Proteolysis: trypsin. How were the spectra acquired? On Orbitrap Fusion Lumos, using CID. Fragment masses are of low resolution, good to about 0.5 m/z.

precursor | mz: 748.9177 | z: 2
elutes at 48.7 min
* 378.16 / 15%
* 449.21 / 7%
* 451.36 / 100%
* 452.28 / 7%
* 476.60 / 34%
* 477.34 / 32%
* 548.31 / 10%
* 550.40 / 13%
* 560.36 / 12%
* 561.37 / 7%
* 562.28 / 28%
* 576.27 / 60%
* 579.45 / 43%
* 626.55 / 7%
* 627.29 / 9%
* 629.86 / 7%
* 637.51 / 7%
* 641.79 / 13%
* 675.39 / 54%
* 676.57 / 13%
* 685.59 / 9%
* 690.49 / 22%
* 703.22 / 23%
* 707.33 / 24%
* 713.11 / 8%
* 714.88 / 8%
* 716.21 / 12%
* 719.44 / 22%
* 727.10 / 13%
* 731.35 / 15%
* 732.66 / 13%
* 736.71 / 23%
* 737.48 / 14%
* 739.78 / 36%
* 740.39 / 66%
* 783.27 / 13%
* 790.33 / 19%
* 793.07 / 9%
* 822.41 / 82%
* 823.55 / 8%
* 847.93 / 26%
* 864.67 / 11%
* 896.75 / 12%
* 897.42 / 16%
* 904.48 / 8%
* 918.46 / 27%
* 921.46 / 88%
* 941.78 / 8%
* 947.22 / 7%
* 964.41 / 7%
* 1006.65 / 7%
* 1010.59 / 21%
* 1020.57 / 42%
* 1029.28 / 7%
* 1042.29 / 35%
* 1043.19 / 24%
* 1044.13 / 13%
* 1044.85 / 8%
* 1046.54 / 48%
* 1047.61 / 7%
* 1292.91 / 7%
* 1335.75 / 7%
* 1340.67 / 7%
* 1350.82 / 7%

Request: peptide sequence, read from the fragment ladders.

The precursor ion (m/z 748.9177, charge 2+) has a neutral mass of 1495.821 Da.

y series, read from the C-terminus, starting from water plus a proton (19.018):
y1 451.36: +432.34 = K(+304.21)
y2 579.45: +128.09 = Q
y3 707.33: +127.88 = Q
y4 822.41: +115.08 = D
y5 921.46: +99.05 = V
y6 1020.57: +99.11 = V
Remaining mass between the last y ion and MH+: 476.26 = a stretch of undetermined residues

b ladder as read from the N-terminus, with a proton (1.007) as the base:
b? 378.16: +377.15 = a stretch of undetermined residues
b? 477.34: +99.18 = V
b? 576.27: +98.93 = V
b? 675.39: +99.12 = V
b? 790.33: +114.94 = D
b? 918.46: +128.13 = Q
b? 1046.54: +128.08 = Q
Going from the last b ion to the whole peptide (MH+ minus water): 432.28 = K(+304.21)

Putting the steps together: <gap 377.15>VVVDQQK(+304.21). This is not a full sequence.

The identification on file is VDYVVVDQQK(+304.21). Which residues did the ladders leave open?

Gap 377.15 -> VDY (377.159)
Calculated mass 1495.821 Da; observed 1495.821 Da.

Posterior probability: 99%
Peak identities: {"378.16": "b3", "449.21": "a4", "451.36": "y1", "452.28": "y1 13C", "477.34": "b4", "548.31": "a5", "560.36": "y7²⁺", "562.28": "y2-NH3", "576.27": "b5", "579.45": "y2", "641.79": "y8²⁺", "675.39": "b6", "676.57": "b6 13C", "690.49": "y3-NH3 or y9-H2O²⁺", "707.33": "y3", "740.39": "parent-H2O²⁺", "790.33": "b7", "822.41": "y4", "823.55": "y4 13C", "904.48": "y5-NH3", "918.46": "b8", "921.46": "y5", "1020.57": "y6", "1046.54": "b9", "1047.61": "b9 13C"}